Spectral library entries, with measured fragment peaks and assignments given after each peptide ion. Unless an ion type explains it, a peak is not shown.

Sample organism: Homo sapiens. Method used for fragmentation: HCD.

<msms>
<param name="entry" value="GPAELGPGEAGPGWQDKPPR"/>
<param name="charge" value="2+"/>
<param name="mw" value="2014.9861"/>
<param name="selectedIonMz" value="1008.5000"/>
<mzs>127.087 155.082 175.120 226.119 272.174 284.125 298.140 327.168 337.151 355.161 369.226 412.182 440.251 468.249 497.324 507.260 525.269 569.301 740.404 746.371 774.884 790.386 808.395 831.421 879.428 895.950 983.498 999.497 1080.558 1137.583 1208.620 1491.728 1519.694 1548.757 1647.794 1661.842</mzs>
<intensities>4.4 19.8 13.7 22.2 8.6 6.0 14.9 6.4 4.6 19.1 100.0 7.6 18.7 25.7 82.9 4.0 7.4 5.0 8.4 49.3 67.1 5.0 6.3 39.8 6.1 7.5 5.6 40.1 38.2 62.3 36.5 43.5 6.2 66.3 22.0 6.3</intensities>
<ion>"a2" "b2" "y1" "b3" "y2" "PGE internal" "PAE internal" "a4" "b4-H2O" "b4" "y3" "PGEAG internal" "a5" "b5" "y4" "b6-H2O" "b6" "y10++" "y6" "y14++" "y15++" "b9-H2O" "b9" "y16++" "b10" "y17++" "y8" "prec-H2O++" "y9" "y10" "y11" "y14" "b16" "y15" "b17" "y16"</ion>
</msms>
Match confidence: 0.90

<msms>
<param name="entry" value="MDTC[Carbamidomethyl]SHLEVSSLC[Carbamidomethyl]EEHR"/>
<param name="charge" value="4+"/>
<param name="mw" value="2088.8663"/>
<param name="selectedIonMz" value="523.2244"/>
<mzs>102.055 104.053 110.071 133.043 173.128 175.119 187.107 189.086 201.123 215.140 217.081 219.079 243.133 247.074 312.177 357.137 365.650 422.192 441.222 465.704 509.222 570.263 615.268 653.617 713.266 730.292 930.408 1017.440</mzs>
<intensities>17.0 100.0 26.2 49.5 21.4 65.3 13.4 13.6 21.8 12.9 11.5 17.4 11.5 22.8 43.9 10.8 28.0 16.7 26.3 11.8 11.3 49.6 13.1 11.1 10.0 99.8 17.3 18.0</intensities>
<ion>"imm. E" "imm. M" "imm. H" "imm. C(cam)" "SL-CO internal" "y1" "VS internal" "DT-CO internal" "SL internal" "LE-CO internal" "DT internal" "a2" "LE internal" "b2" "y2" "y5-NH3++" "y5++" "y6++" "y3" "y7++" "y8++" "y4" "y15+++" "y16+++" "y5-NH3" "y5" "y7" "y8"</ion>
</msms>
Match confidence: 0.99

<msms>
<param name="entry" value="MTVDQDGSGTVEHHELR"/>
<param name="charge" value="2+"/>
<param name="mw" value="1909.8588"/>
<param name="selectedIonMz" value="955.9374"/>
<mzs>175.119 215.085 233.095 288.204 314.153 417.244 554.301 611.304 690.280 691.370 724.334 724.835 732.845 790.357 820.403 831.385 890.403 919.480 946.936 947.426 1020.520 1077.552 1164.563 1221.585 1336.635</mzs>
<intensities>19.3 22.6 21.5 58.4 15.0 24.0 87.5 19.8 20.4 84.6 48.1 56.6 41.0 48.6 48.5 14.7 14.4 16.6 92.6 100.0 14.6 59.0 21.0 93.3 23.4</intensities>
<ion>"y1" "b2-H2O" "b2" "y2" "b3-H2O" "y3" "y4" "y11++" "b6" "y5" "y13-NH3++" "y13-NH3++ isotope" "y13++" "y14++" "y6" "y15-NH3++" "y16++" "y7" "prec-H2O++" "prec-NH3++" "y8" "y9" "y10" "y11" "y12"</ion>
</msms>
Match confidence: 0.99

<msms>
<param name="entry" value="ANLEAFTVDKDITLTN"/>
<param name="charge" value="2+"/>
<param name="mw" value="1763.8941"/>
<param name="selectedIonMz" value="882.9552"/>
<mzs>120.081 133.061 169.061 186.088 187.144 215.139 216.098 217.082 228.135 234.109 243.134 271.177 299.172 314.172 316.187 329.183 347.194 400.219 411.188 428.215 430.230 482.224 499.252 629.295 646.317 700.853 709.863 729.356 747.368 828.426 919.473 1018.542 1102.554 1119.590 1204.585 1266.661 1317.670 1337.690 1400.709 1418.717</mzs>
<intensities>6.7 41.0 11.0 78.1 17.2 31.9 10.8 24.4 9.6 100.0 13.4 6.2 31.2 10.1 7.0 7.4 6.4 6.1 11.9 24.4 7.3 13.4 17.9 6.1 7.6 6.7 6.3 6.2 6.5 8.3 11.1 8.0 6.5 13.3 22.0 10.1 17.4 6.9 15.2 13.7</intensities>
<ion>"imm. F" "y1" "b2-NH3" "b2" "IT-CO internal" "IT internal" "y2-H2O" "y2-NH3" "NL internal" "y2" "LE internal" "a3" "b3" "LEA internal" "TLT internal" "y3-H2O" "y3" "a4" "b4-NH3" "b4" "y4-H2O" "b5-NH3" "b5" "b6-NH3" "b6" "b13-H2O++" "b13++" "b7-H2O" "b7" "b8-H2O" "y8" "y9" "y10-NH3" "y10" "b11" "y11" "b12" "y12" "b13-H2O" "b13"</ion>
</msms>
Match confidence: 0.99

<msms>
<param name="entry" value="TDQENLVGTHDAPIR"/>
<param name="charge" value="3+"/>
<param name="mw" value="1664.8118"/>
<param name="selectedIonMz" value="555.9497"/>
<mzs>110.072 175.120 189.089 199.074 200.141 217.084 228.136 244.095 258.110 327.133 327.205 339.170 345.143 354.143 354.696 357.178 372.153 385.259 405.221 411.164 424.727 433.731 456.297 474.260 483.265 485.239 539.809 549.946 550.272 571.325 588.321 596.830 652.348 661.352 716.376 716.870 725.383 782.894 809.434 866.456 965.524</mzs>
<intensities>10.1 16.8 31.7 8.5 8.4 39.4 11.4 23.3 8.8 8.5 5.5 7.0 8.3 5.8 28.8 11.7 5.2 19.1 11.5 6.8 8.4 74.7 56.4 10.8 65.3 5.4 25.8 6.1 5.6 38.7 9.0 30.5 17.1 30.2 16.2 47.9 12.0 9.8 15.2 100.0 43.4</intensities>
<ion>"imm. H" "y1" "a2" "b2-H2O" "NL-CO internal" "b2" "NL internal" "DQ internal" "QE internal" "b3-H2O" "NLV internal" "ENL-H2O internal" "b3" "THD internal" "y6++" "ENL internal" "QEN internal" "y3" "y7++" "GTHD internal" "y8-H2O++" "y8++" "y4" "y9-H2O++" "y9++" "QENL internal" "y10++" "prec-H2O+++" "prec-NH3+++" "y5" "y11-NH3++" "y11++" "y12-H2O++" "y12++" "y13-H2O++" "y13-NH3++" "y13++" "y14++" "y7" "y8" "y9"</ion>
</msms>
Match confidence: 0.99

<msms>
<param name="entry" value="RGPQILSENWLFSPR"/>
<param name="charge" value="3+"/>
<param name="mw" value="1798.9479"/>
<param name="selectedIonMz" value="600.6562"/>
<mzs>120.081 159.092 175.119 255.146 272.173 359.204 439.242 488.261 506.273 524.333 552.329 591.309 594.982 619.356 637.416 665.410 752.443 805.435 995.524</mzs>
<intensities>29.5 46.4 24.6 23.1 21.8 33.1 26.8 10.6 100.0 21.1 49.5 9.3 10.7 55.3 7.1 23.0 8.6 9.0 26.7</intensities>
<ion>"imm. F" "imm. W" "y1" "y2-NH3" "y2" "y3" "b4" "y4-H2O" "y4" "a5" "b5" "b10++" "prec-NH3+++" "y5" "a6" "b6" "b7" "y6" "b9"</ion>
</msms>
Match confidence: 0.99